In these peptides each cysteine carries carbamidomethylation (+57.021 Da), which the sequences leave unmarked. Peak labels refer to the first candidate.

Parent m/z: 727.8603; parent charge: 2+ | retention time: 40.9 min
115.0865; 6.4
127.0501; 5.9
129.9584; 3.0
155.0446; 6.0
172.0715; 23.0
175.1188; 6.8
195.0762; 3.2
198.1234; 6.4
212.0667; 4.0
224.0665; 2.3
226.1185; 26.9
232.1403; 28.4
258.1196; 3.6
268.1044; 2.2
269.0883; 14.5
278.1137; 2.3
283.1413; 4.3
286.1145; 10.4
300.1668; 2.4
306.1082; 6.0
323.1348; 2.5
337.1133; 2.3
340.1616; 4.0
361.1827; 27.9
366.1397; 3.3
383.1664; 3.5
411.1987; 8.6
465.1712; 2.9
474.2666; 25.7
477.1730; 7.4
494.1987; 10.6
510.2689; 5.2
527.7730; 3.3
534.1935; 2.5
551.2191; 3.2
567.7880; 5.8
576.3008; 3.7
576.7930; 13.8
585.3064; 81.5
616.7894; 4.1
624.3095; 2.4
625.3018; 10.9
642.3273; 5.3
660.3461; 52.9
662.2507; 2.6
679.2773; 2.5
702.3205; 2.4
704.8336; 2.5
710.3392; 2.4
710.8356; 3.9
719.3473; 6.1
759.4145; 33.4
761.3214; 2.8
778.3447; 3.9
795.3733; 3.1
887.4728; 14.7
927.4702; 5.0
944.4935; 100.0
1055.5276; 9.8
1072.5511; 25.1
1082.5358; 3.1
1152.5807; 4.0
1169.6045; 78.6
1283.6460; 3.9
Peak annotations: y8 = 944.4935, y10++ = 585.3064, y10 = 1169.6045, y5 = 660.3461, y6 = 759.4145, y2 = 232.1403, y3 = 361.1827, internal PQ = 226.1185, y4 = 474.2666, y9 = 1072.5511, b2 = 172.0715, y7 = 887.4728, b3-NH3 = 269.0883, y10-NH3++ = 576.7930, b5-NH3 = 494.1987, b3 = 286.1145, y9-NH3 = 1055.5276, internal PQGQ = 411.1987, y1 = 175.1188, internal PQ-CO = 198.1234, precursor-NH3++ = 719.3473, b2-NH3 = 155.0446, y11++ = 642.3273, internal PQGQV = 510.2689, y8-NH3 = 927.4702, internal PQG = 283.1413, y10-NH3 = 1152.5807, internal NPQ = 340.1616, y11 = 1283.6460, b8-NH3 = 778.3447, y10-H2O++ = 576.3008, a3 = 258.1196, b4 = 383.1664, y9-H2O++ = 527.7730, b4-NH3 = 366.1397, b6-NH3 = 551.2191, b8 = 795.3733, b7-NH3 = 679.2773, b3-H2O = 268.1044
Best hit: GNNPQGQVWIEGR (99%)
Mods: none; Chemical formula: C62H95N21O20; Calculated mass: 1453.7062 Da; Mass error: -0.1 ppm; Explained intensity: 88%; Cleavages seen: 11 of 12; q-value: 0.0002; Peptide ends: one end was not made by the enzyme; Stretches of unproven order: G1-N2

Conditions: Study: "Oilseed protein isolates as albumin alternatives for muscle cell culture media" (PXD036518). The digestion used trypsin. Instrument used: Orbitrap Exploris 480. Fragmentation used: HCD.